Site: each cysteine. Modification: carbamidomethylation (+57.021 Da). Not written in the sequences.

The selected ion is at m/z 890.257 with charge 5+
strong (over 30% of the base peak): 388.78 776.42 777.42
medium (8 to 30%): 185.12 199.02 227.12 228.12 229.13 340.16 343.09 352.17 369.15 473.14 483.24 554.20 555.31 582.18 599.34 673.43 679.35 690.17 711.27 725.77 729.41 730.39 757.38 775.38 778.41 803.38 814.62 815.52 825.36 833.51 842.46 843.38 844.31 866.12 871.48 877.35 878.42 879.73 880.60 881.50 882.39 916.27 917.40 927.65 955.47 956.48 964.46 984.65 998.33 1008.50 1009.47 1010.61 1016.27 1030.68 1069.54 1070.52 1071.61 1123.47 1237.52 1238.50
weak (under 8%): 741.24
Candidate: unknown
Neutral mass: 4446.249 Da

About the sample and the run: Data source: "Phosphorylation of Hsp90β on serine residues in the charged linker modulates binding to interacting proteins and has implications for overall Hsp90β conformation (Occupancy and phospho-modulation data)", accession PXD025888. Species sampled: Homo sapiens. Spectrometer: Orbitrap Fusion. Low-resolution MS/MS; allow 0.5 m/z on fragment masses.